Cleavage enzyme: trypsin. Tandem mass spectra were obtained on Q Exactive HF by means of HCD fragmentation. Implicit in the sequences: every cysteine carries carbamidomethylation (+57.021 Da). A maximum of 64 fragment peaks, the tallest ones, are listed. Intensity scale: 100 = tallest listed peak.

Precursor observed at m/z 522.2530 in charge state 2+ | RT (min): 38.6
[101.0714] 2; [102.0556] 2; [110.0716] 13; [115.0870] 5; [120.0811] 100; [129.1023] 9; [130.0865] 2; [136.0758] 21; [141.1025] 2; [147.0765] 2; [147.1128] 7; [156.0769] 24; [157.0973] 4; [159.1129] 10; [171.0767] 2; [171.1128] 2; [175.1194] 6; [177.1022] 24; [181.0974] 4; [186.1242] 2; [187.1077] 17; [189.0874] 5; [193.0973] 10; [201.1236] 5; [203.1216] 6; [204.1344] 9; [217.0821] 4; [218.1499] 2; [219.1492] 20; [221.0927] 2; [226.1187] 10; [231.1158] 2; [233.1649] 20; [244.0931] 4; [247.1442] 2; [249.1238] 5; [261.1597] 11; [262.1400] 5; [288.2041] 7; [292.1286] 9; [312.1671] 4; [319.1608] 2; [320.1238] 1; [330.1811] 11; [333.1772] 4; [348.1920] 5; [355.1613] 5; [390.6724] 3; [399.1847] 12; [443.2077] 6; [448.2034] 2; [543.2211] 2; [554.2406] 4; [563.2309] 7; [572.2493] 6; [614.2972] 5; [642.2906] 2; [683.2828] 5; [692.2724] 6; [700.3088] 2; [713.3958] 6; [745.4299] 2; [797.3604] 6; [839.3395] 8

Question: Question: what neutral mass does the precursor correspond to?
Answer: A neutral mass of 1042.491 Da follows from (m/z − 1.00728) × 2.

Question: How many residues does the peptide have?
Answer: The peptide is 9 residues long.

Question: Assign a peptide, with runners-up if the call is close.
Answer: FVPQEMGVH, 99%

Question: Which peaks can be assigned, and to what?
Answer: 156.08: y1, 312.17: y3, 443.21: y4, 572.25: y5, 700.31: y6, 797.36: y7, 399.18: y7^2, 247.14: b2, 554.24: y5-H2O, 683.28: y6-NH3, 390.67: y7-NH3^2, 219.15: a2, 129.10: GV-CO internal, 157.10: GV internal, 226.12: PQ internal, 355.16: PQE internal, 543.22: PQEMG internal, 642.29: PQEMGV internal, 101.07: imm(Q), 102.06: imm(E), 110.07: imm(H), 120.08: imm(F)

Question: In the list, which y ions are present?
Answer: y1, y3, y4, y5, y6 and y7.

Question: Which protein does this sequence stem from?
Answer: Filamin-B (FLNB, O75369), residues 2157 to 2165.

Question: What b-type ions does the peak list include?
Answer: b2.